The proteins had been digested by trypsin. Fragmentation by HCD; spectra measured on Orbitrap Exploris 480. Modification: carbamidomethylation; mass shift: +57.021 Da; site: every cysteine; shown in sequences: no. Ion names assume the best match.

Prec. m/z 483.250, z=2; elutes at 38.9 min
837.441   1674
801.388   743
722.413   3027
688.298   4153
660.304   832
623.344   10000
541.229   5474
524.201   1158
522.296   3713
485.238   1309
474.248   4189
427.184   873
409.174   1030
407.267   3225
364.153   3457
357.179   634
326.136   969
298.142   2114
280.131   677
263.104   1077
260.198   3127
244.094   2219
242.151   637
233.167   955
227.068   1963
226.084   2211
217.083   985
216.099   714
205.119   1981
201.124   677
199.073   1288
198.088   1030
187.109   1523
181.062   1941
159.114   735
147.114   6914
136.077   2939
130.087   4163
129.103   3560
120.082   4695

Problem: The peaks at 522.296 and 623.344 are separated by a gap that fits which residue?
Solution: The difference is 101.048, which corresponds to threonine (T), residue mass 101.048.

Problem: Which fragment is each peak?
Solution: y1 +K at 147.11 | y2 +I at 260.20 | y3 +F at 407.27 | y4 +D at 522.30 | y5 +T at 623.34 | y6 +V at 722.41 | y7 +D at 837.44 | b2 +QD at 244.09 | y1-H2O at 129.10 | y1-NH3 at 130.09 | b2-H2O at 226.08 | b2-NH3 at 227.07 | b3-NH3 at 326.14 | b4-NH3 at 427.18 | b5-H2O at 541.23 | b6-H2O at 688.30 | b7-H2O at 801.39 | a2 at 216.10 | parent-H2O++ at 474.25 | TD-H2O internal at 199.07 | VT internal at 201.12 | TD internal at 217.08 | DF internal at 263.10 | TDF internal at 364.15 | imm F at 120.08

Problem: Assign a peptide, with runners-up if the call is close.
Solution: QDVTDFIK
Match confidence: firm, 99%
Other contenders: n/a

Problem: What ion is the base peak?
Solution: m/z 623.344 is due to y5, that is, the last 5 residues (TDFIK), charge 1+.

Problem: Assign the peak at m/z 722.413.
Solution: Peak at m/z 722.413, assigned y6: the last 6 residues (VTDFIK), charge 1+.